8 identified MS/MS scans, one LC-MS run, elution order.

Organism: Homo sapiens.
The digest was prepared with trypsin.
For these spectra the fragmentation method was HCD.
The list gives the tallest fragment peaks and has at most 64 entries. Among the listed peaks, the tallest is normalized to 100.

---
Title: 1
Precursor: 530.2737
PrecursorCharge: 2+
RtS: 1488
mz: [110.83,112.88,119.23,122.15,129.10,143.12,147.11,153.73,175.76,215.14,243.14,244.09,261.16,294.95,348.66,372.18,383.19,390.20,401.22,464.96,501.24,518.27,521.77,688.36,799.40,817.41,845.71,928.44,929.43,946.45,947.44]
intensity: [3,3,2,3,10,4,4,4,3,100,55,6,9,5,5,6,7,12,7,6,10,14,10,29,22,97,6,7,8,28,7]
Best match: LEEGIQENK (99%)
Modified residues: none
Elemental formula: C44H74N12O18
Ions assigned: 215.14 = a2 | 817.41 = y7 | 243.14 = b2 | 688.36 = y6 | 946.45 = y8 | 799.40 = b7 | 518.27 = y4 | 390.20 = y3 | 521.77 = precursor-NH3^2+ | 501.24 = y4-NH3 | 129.10 = y1-H2O | 261.16 = y2 | 929.43 = y8-NH3 | 928.44 = y8-H2O | 372.18 = y3-H2O | 244.09 = int EN | 147.11 = y1

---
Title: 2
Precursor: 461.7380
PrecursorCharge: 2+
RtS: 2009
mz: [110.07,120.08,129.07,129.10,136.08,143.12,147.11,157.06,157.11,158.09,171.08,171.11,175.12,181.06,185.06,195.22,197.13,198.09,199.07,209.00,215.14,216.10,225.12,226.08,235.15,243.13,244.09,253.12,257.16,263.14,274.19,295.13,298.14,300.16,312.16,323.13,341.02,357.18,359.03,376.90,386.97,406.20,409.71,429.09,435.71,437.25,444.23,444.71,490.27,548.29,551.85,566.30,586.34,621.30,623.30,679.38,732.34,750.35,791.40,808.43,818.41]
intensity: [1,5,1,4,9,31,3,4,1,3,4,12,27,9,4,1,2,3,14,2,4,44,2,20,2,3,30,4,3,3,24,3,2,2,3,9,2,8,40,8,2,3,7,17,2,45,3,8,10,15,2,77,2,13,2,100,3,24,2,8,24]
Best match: NELEYVR (99%)
Modified residues: none
Elemental formula: C40H63N11O14
Ions assigned: 679.38 = y5 | 566.30 = y4 | 437.25 = y3 | 216.10 = a2 | 244.09 = b2 | 175.12 = y1 | 274.19 = y2 | 226.08 = b2-H2O | 548.29 = y4-H2O | 136.08 = Imm-Y | 808.43 = y6 | 357.18 = b3 | 215.14 = int EL-CO | 257.16 = y2-NH3 | 243.13 = int EL | 406.20 = int LEY | 263.14 = int YV | 158.09 = y1-NH3 | 225.12 = int EL-H2O | 791.40 = y6-NH3 | 235.15 = int YV-CO | 157.11 = y1-H2O

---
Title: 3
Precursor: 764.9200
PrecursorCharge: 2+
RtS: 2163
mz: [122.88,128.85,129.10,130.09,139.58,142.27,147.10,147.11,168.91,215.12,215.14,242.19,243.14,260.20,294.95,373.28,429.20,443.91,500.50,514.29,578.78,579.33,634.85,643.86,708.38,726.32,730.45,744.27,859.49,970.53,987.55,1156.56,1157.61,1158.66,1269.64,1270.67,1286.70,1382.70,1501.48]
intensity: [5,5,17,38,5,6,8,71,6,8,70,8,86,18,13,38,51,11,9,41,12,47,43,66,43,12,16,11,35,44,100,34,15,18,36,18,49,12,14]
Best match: LEEGIQENKDLIK (99%)
Modified residues: none
Elemental formula: C66H113N17O24
Ions assigned: 987.55 = y8 | 243.14 = b2 | 147.11 = y1 | 215.14 = a2 | 643.86 = y11^2+ | 429.20 = b4 | 1286.70 = y11 | 579.33 = y10^2+ | 970.53 = y8-NH3 | 708.38 = y12^2+ | 634.85 = y11-H2O^2+ | 130.09 = y1-NH3 | 373.28 = y3 | 1269.64 = b11 | 859.49 = y7 | 1156.56 = b10 | 260.20 = y2 | 129.10 = y1-H2O | 730.45 = y6 | 578.78 = b10^2+ | 242.19 = y2-H2O

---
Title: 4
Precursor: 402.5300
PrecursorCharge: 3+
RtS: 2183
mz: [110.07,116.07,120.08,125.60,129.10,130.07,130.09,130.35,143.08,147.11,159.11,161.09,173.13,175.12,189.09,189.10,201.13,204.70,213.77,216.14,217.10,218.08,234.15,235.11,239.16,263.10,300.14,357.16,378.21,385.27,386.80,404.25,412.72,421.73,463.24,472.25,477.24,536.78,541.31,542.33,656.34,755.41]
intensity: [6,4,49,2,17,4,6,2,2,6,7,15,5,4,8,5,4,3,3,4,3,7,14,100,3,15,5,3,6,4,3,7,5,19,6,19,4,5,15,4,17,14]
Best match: N(deam)FTSVDHGISK (90%)
Modified residues: deamidation on N1
Elemental formula: C52H80N14O19
Ions assigned: 235.11 = a2 | 120.08 = Imm-F | 421.73 = y8^2+ | 472.25 = y9^2+ | 656.34 = y6 | 129.10 = y1-H2O | 161.09 = int TS-CO | 541.31 = y5 | 263.10 = b2 | 234.15 = y2 | 755.41 = y7 | 189.09 = int TS | 404.25 = y4 | 463.24 = y9-H2O^2+ | 110.07 = Imm-H | 378.21 = y7^2+ | 147.11 = y1 | 130.09 = y1-NH3 | 412.72 = y8-H2O^2+ | 536.78 = y10-H2O^2+ | 173.13 = int IS-CO | 216.14 = y2-H2O | 201.13 = int IS

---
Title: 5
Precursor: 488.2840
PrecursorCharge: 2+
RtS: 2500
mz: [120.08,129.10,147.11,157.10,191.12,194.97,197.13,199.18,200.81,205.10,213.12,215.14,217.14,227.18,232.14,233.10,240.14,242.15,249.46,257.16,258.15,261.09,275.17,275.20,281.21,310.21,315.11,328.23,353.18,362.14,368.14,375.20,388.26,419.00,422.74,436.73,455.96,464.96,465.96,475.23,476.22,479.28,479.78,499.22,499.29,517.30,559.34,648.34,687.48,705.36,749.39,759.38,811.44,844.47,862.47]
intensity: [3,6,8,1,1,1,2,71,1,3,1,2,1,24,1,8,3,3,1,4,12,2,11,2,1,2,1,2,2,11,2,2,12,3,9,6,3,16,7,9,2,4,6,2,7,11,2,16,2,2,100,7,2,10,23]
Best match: ILTMELQK (99%)
Modified residues: none
Elemental formula: C43H78N10O13S
Ions assigned: 749.39 = y6 | 199.18 = a2 | 227.18 = b2 | 862.47 = y7 | 648.34 = y5 | 258.15 = y2-NH3 | 388.26 = y3 | 517.30 = y4 | 275.17 = y2 | 362.14 = int TME | 844.47 = y7-H2O | 422.74 = y7-H2O^2+ | 475.23 = int LTME | 233.10 = int TM | 147.11 = y1 | 499.29 = y4-H2O | 129.10 = y1-H2O | 257.16 = y2-H2O | 479.28 = precursor-H2O^2+ | 205.10 = int TM-CO | 242.15 = int LQ | 215.14 = int LT | 811.44 = b7-H2O | 328.23 = b3 | 375.20 = y6^2+ | 261.09 = int ME | 310.21 = b3-H2O | 197.13 = int LT-H2O

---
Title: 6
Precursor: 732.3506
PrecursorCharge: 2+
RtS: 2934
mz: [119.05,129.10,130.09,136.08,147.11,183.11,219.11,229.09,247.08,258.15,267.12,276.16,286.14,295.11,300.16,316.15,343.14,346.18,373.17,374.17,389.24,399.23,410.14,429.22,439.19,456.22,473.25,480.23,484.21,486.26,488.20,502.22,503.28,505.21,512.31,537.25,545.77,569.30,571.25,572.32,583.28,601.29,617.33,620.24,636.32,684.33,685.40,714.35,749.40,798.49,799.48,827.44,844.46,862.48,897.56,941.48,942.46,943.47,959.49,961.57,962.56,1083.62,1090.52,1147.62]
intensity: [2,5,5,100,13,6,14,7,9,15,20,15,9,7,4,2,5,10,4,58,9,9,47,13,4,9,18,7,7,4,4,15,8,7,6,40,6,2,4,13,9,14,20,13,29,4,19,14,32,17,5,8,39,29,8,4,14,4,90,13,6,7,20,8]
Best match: (pyro)-QVYMDLNNNIEK (99%)
Modified residues: cyclisation to pyroglutamate on the N-terminus
Elemental formula: C63H98N16O22S
Ions assigned: 136.08 = Imm-Y | 959.49 = y8 | 374.17 = b3 | 410.14 = int YMD | 537.25 = y9-NH3^2+ | 844.46 = y7 | 267.12 = int YM-CO | 617.33 = y5 | 1090.52 = y9 | 258.15 = y2-H2O | 276.16 = y2 | 942.46 = y8-NH3 | 714.35 = y6-NH3 | 620.24 = b5 | 147.11 = y1 | 346.18 = a3 | 389.24 = y3 | 456.22 = int LNNN | 247.08 = int MD | 503.28 = y4 | 505.21 = b4 | 229.09 = int NN | 295.11 = int YM | 183.11 = a2 | 545.77 = y9^2+ | 343.14 = int NNN | 129.10 = y1-H2O | 130.09 = y1-NH3 | 941.48 = y8-H2O | 486.26 = y4-NH3

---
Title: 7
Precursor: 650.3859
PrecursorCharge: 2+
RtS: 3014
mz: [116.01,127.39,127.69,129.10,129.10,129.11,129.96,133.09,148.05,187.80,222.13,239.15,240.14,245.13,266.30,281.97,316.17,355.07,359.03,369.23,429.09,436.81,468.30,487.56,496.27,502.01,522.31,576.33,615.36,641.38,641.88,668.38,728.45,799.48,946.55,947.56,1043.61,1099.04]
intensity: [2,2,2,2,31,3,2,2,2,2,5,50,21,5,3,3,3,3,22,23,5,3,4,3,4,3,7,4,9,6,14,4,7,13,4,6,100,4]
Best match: QKPFALFVPPR (99%)
Modified residues: none
Elemental formula: C64H98N16O13
Ions assigned: 1043.61 = y9 | 239.15 = b2-H2O | 369.23 = y3 | 240.14 = b2-NH3 | 641.88 = precursor-NH3^2+ | 799.48 = y7 | 615.36 = y5 | 522.31 = y9^2+ | 728.45 = y6 | 641.38 = precursor-H2O^2+ | 245.13 = int PF | 668.38 = b6-NH3 | 468.30 = y4 | 946.55 = y8

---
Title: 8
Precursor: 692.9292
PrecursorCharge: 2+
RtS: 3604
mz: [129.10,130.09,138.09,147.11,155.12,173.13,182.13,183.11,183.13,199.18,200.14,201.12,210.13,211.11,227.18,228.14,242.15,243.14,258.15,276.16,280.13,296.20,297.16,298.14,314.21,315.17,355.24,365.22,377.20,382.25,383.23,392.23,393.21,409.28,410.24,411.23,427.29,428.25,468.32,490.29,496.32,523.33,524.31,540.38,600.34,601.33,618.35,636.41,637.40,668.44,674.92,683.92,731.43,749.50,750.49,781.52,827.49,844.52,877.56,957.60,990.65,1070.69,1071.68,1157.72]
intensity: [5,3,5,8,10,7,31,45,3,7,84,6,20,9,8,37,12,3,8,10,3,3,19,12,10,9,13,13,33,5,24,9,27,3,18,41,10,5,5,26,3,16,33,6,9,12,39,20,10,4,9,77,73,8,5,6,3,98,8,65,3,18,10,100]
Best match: QVSLLLIQITEK (99%)
Modified residues: none
Elemental formula: C63H113N15O19
Ions assigned: 1157.72 = y10 | 844.52 = y7 | 200.14 = a2 | 683.92 = precursor-H2O^2+ | 731.43 = y6 | 957.60 = y8 | 183.11 = int SL-H2O | 411.23 = b4-NH3 | 618.35 = y5 | 228.14 = b2 | 524.31 = b5-NH3 | 377.20 = y3 | 490.29 = y4 | 210.13 = b2-H2O | 636.41 = b6-H2O | 297.16 = b3-H2O | 1070.69 = y9 | 410.24 = b4-H2O | 523.33 = b5-H2O | 355.24 = int LIQ | 601.33 = y5-NH3 | 242.15 = int IQ | 298.14 = b3-NH3 | 427.29 = int SLLL | 276.16 = y2 | 314.21 = int SLL | 211.11 = b2-NH3 | 315.17 = b3 | 600.34 = y5-H2O | 147.11 = y1 | 877.56 = b8-H2O | 258.15 = y2-H2O | 749.50 = b7-H2O | 227.18 = int LL | 199.18 = int LL-CO | 173.13 = int SL-CO | 201.12 = int SL | 129.10 = y1-H2O | 428.25 = b4 | 468.32 = int LLIQ | 750.49 = b7-NH3 | 296.20 = int SLL-H2O | 130.09 = y1-NH3 | 990.65 = b9-H2O | 827.49 = y7-NH3